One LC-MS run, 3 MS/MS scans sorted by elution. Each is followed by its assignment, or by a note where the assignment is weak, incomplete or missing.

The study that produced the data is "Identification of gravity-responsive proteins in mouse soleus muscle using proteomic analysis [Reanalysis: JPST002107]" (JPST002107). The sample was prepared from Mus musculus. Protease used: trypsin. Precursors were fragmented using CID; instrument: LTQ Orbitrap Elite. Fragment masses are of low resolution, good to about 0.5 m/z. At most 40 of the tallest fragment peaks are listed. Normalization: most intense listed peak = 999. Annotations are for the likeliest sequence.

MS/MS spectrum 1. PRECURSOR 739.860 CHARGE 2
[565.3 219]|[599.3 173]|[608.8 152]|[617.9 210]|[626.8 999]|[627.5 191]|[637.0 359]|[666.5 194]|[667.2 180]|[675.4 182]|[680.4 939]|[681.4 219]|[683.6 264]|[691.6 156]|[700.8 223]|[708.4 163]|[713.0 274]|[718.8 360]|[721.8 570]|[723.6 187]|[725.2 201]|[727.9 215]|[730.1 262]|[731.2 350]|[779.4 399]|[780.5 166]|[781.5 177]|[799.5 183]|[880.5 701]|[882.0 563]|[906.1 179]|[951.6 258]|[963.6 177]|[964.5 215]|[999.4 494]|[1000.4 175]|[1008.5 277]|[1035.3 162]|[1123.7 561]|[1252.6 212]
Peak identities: 565.3 [y4], 680.4 [y5], 779.4 [y6], 880.5 [y7], 951.6 [y8], 1008.5 [y9], 1123.7 [y10], 1252.6 [y11], 626.8 [y11++], 683.6 [y12++], 599.3 [b6], 799.5 [b8], 781.5 [b8-H2O], 731.2 [precursor-H2O++], 681.4 [y5 iso1], 780.5 [y6 iso1]
Proposed peptides:
1. LLEN(+0.98)GATVDFQDR, confident
Explained intensity: 50% | Measured neutral mass: 1477.705 Da | Order not fixed by the main ion series: F10-R13

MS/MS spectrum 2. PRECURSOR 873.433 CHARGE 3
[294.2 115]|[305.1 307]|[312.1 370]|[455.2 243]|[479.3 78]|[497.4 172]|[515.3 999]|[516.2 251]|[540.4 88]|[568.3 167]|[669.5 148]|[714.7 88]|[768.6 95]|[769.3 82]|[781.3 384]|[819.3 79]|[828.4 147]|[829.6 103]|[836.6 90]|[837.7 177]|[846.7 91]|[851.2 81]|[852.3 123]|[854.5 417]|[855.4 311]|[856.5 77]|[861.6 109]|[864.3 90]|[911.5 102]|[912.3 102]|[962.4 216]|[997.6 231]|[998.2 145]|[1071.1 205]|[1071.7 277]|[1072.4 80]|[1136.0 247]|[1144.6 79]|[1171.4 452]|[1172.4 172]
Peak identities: -
Proposed peptides: none found
Measured neutral mass: 2617.277 Da

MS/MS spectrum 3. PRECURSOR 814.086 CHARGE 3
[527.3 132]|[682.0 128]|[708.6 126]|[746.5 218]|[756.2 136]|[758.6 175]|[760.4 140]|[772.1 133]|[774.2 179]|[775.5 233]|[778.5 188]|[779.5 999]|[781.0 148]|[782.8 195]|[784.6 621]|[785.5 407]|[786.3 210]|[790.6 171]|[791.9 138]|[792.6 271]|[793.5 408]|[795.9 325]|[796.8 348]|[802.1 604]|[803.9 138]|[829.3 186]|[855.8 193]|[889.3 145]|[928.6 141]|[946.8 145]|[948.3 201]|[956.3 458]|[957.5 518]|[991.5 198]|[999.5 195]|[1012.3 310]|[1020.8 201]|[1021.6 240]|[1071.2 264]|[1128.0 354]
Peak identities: 784.6 [y7], 855.8 [y8], 793.5 [b15++], 829.3 [b16++], 991.5 [b19++], 778.5 [b7-H2O], 785.5 [y7 iso1]
Proposed peptides:
1. (+57.02)-ALNVEPDGTGLTC(+57.02)SLAPNILSQL, doubtful
2. ALNVEPD(+57.02)GTGLTC(+57.02)SLAPNILSQL, doubtful
Too few site-determining ions to place the modification firmly.
Measured neutral mass: 2439.236 Da